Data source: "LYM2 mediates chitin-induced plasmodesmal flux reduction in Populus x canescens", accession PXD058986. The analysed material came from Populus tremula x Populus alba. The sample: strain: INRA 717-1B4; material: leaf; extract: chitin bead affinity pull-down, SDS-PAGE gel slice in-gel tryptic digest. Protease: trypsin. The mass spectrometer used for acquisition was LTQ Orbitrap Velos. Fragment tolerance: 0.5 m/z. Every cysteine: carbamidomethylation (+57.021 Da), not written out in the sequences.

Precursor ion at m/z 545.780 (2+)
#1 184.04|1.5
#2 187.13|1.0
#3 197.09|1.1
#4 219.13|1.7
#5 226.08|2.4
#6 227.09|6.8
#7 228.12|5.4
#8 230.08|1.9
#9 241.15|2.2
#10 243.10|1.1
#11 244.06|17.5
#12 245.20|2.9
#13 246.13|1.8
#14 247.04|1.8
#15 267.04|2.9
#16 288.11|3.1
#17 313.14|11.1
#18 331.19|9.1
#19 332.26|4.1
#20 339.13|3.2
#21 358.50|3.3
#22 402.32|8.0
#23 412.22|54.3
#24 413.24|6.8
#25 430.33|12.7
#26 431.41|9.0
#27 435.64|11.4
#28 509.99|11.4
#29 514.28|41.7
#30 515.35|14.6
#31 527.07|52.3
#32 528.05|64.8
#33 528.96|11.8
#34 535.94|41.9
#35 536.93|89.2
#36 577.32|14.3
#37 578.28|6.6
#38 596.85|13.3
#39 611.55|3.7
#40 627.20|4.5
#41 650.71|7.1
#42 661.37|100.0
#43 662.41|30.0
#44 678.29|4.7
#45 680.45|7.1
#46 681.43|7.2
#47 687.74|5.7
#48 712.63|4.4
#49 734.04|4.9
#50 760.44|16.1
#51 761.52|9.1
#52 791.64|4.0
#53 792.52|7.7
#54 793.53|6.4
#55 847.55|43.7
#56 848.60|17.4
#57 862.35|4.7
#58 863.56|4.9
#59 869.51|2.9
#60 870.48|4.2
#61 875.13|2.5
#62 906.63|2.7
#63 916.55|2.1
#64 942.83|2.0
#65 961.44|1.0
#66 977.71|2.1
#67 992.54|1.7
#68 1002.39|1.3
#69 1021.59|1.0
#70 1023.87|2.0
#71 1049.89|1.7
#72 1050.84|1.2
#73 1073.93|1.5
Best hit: DQSVFPEIR
Confidence: near certain, 99%
PTMs: none
Calculated monoisotopic mass: 1089.5455 Da
Intensity explained: 57%
Cleavages seen: 6 of 8
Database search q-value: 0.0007
Measured neutral mass: 1089.545 Da
Assignments: 226.08 (b2-H2O); 227.09 (b2-NH3); 244.06 (b2); 288.11 (y2); 313.14 (b3-H2O); 331.19 (b3); 412.22 (b4-H2O); 430.33 (b4); 514.28 (y4); 515.35 (y4 iso1); 536.93 (precursor-H2O^2); 577.32 (b5); 578.28 (b5 iso1); 661.37 (y5); 662.41 (y5 iso1); 760.44 (y6); 761.52 (y6 iso1); 847.55 (y7); 848.60 (y7 iso1); 916.55 (b8)